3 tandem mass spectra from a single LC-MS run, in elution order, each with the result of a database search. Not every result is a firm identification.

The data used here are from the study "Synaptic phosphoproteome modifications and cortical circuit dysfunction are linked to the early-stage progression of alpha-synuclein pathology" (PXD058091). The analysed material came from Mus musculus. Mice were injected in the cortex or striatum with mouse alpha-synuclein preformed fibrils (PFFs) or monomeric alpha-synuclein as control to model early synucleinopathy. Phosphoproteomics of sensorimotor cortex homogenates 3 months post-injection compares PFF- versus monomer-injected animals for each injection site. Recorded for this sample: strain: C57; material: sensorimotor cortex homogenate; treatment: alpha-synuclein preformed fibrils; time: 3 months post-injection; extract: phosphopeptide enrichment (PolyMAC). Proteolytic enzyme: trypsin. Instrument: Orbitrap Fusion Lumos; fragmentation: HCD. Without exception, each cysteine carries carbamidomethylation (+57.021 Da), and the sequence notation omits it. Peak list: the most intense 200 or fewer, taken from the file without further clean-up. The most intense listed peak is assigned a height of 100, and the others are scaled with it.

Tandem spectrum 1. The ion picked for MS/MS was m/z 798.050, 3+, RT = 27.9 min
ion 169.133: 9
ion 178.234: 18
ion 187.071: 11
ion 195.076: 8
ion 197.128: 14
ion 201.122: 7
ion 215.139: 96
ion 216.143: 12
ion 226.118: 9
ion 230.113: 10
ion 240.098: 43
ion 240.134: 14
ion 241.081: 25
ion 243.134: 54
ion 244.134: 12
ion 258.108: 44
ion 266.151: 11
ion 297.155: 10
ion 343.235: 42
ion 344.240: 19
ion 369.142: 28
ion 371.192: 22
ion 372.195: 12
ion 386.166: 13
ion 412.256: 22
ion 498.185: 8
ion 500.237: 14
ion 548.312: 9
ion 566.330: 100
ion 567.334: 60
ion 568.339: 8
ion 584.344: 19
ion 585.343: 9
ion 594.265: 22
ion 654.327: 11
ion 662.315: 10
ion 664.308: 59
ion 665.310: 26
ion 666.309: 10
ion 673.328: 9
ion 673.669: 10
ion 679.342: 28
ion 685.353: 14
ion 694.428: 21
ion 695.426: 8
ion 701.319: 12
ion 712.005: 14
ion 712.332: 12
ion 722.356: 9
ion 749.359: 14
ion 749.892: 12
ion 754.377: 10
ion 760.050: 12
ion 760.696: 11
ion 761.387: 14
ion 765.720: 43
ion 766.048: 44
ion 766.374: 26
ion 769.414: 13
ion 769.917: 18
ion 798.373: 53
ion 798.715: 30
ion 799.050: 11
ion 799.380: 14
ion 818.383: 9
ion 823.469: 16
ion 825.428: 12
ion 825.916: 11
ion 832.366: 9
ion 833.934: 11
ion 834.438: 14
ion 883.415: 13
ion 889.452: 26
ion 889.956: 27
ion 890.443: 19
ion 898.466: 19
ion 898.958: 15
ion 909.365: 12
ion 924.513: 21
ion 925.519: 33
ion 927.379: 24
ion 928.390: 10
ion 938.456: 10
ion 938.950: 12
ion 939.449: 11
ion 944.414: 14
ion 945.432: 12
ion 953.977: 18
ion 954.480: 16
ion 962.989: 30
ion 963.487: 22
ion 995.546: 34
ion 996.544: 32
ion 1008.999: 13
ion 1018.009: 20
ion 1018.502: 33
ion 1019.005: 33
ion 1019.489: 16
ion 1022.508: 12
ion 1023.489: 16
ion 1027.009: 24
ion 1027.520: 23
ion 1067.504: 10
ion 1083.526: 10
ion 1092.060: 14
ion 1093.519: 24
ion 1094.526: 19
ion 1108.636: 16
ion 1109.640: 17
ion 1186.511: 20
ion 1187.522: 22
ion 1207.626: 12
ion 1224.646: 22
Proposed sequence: LEQEQEGEKDIATEKPGS(+79.97)PVK
Certainty: 99%
Modifications: phosphorylation on S18
Molecular formula: C98H163N26O41P
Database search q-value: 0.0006
From protein: Beta-adducin (Add2, Q9QYB8)
Residues the ladder does not order: L1-E2, Q5-D10, T13-K15, P16-S18, P19-K21
Peaks accounted for:
ion	m/z
a2	215.14
a2 13C	216.14
b2	243.13
y3	343.24
y3 13C	344.24
b3	371.19
b3 13C	372.20
int(QEQ)	386.17
y4-98	412.26
b4	500.24
y6-98	566.33
y6-98 13C	567.33
y6-98 13C2	568.34
y6	664.31
y6 13C	665.31
y6 13C2	666.31
y7-98	694.43
y7-98 13C	695.43
y15-98^2	769.41
y15-98^2 13C	769.92
y8-98	823.47
y16-98^2	833.93
y16-98^2 13C	834.44
y9-98	924.51
y17-17^2	938.46
y17-17^2 13C	938.95
y17-17^2 13C2	939.45
y10-98	995.55
y10-98 13C	996.54
y9	1022.51
y10	1093.52
y10 13C	1094.53
y11-98	1108.64
y11-98 13C	1109.64
b10	1186.51
b10 13C	1187.52

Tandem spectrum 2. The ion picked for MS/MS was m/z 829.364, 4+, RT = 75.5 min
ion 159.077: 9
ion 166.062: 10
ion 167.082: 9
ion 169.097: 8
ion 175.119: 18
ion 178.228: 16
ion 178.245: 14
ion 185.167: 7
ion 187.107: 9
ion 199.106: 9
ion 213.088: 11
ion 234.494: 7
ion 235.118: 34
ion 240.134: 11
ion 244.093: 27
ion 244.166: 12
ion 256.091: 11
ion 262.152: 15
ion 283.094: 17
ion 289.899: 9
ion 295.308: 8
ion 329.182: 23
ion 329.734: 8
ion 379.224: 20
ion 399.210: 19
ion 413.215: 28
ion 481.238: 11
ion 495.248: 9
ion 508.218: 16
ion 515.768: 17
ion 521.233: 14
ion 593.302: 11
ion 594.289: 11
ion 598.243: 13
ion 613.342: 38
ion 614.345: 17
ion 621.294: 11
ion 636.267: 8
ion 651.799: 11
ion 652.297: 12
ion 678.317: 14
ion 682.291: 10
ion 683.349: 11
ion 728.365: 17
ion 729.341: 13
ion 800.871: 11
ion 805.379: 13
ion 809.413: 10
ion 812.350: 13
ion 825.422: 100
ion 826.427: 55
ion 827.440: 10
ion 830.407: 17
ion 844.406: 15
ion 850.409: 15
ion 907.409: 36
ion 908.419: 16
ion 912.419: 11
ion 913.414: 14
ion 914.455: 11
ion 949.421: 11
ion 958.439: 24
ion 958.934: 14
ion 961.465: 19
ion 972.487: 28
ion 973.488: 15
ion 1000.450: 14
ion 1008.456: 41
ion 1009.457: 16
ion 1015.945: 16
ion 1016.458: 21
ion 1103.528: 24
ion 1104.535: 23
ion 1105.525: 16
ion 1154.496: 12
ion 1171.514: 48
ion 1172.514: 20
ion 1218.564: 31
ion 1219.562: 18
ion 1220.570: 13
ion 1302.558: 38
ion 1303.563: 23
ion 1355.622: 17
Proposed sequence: ASDPHLGTLS(+79.97)PEDSELETHDMFPDTIHSR
Certainty: 80%
Also possible: ASDPHLGT(+79.97)LSPEDSELETHDMFPDTIHSR - 15%
From protein: Mitogen-activated protein kinase kinase kinase kinase 2 (Map4k2, Q61161)
Peaks accounted for (first sequence):
ion	m/z
b2	159.08
y1	175.12
int(DP)	213.09
int(PH)	235.12
b3-18	256.09
y2	262.15
y3	399.21
y7^2	413.22
b10-98^2	481.24
b5	508.22
b10-18^2	521.23
a6	593.30
b12-98^2	594.29
y5	613.34
y5 13C	614.35
b6	621.29
b13-98^2	651.80
b13-98^2 13C	652.30
b7	678.32
y6	728.37
y7	825.42
y7 13C	826.43
y16-17^2	949.42
b10-98	961.47
y8	972.49
y8 13C	973.49
y9	1103.53
y9 13C	1104.54
y10	1218.56
y10 13C	1219.56
y10 13C2	1220.57
b24-98^2	1302.56
y11	1355.62

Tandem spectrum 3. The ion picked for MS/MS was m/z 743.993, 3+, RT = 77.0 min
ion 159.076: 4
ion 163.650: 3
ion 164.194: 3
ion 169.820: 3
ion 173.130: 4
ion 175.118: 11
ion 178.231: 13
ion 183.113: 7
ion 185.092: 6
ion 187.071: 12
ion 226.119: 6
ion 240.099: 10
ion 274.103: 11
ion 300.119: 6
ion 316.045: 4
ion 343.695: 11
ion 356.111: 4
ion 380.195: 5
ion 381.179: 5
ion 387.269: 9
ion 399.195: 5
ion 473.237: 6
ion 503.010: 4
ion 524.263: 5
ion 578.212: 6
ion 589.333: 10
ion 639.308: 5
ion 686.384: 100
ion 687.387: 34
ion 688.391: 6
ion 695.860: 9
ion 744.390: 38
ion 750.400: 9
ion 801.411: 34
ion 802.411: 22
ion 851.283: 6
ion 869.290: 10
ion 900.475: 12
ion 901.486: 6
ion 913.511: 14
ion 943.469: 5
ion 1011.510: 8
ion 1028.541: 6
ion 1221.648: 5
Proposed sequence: QSS(+79.97)IEEDFGEQVDPSDVIR
Certainty: 45%
Also possible: QS(+79.97)SIEEDFGEQVDPSDVIR - 40%
From protein: RIMS-binding protein 2 (Rimbp2, A0A571BDA2)
Peaks accounted for (first sequence):
ion	m/z
int(GE-28)	159.08
y1	175.12
int(PS)	185.09
int(GE)	187.07
int(DPS)	300.12
y6^2	343.70
y3	387.27
y5	589.33
y6	686.38
y6 13C	687.39
y6 13C2	688.39
y7	801.41
y7 13C	802.41
b7-18	851.28
b7	869.29
y8	900.48
y8 13C	901.49
y9-17	1011.51
y9	1028.54